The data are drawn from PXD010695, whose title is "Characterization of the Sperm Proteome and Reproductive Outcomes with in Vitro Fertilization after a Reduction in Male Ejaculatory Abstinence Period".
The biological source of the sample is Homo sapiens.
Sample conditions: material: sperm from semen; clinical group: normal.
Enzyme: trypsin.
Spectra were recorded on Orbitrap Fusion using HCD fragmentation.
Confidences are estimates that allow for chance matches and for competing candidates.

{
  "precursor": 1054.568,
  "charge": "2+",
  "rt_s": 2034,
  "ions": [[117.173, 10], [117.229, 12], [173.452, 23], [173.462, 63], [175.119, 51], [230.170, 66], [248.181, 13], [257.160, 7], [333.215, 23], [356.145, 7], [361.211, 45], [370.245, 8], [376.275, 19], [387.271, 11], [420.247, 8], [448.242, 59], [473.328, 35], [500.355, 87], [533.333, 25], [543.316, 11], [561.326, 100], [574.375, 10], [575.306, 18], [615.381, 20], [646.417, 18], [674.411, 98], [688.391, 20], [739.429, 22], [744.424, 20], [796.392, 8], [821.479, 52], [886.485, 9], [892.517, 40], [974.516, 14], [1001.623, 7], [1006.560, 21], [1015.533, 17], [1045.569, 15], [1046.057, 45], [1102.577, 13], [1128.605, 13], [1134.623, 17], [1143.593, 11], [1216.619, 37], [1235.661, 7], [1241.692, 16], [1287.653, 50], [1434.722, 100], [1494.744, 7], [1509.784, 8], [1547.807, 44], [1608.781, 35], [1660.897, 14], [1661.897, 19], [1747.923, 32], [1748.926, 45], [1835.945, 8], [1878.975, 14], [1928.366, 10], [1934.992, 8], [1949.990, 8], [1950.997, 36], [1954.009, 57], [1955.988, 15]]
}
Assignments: 1434.722: y12+ | 561.326: b3+ | 674.411: b4+ | 500.355: y4+ | 230.170: whole tag | 448.242: b2+ | 821.479: b5+ | 175.119: y1+ | 1287.653: y11+ | 1046.057: precursor-NH3++ | 1748.926: y15+ isotope | 361.211: b1+ | 1547.807: y13+ | 892.517: b6+ | 1216.619: y10+ | 1608.781: b12+ | 1747.923: y15+ | 533.333: a3+ | 333.215: a1+ | 1006.560: b7+ | 615.381: y5+ | 744.424: y6+ | 1661.897: y14+ isotope | 646.417: a4+ | 1134.623: b8+ | 1045.569: precursor-H2O++ | 974.516: y8+ | 1660.897: y14+ | 1102.577: y9+ | 543.316: b3-H2O+ | 387.271: y3+ | 420.247: a2+ | 370.245: y3-NH3+ | 257.160: y2-NH3+ | 1235.661: b9+
Best candidate: (+229.16)-MSLIFANQTEEDILVR - almost certain, 99%
Modified residues: a TMT 6/10/11-plex tag on the N-terminus | Molecular formula: C90[13C]4H155N22[15N]O29S | Cleavages seen: 14 of 15 | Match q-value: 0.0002 | Protein match: NADH-cytochrome b5 reductase 2 (CYB5R2, Q6BCY4) | Residues: 179-194 | Stretches of unproven order: L14-V15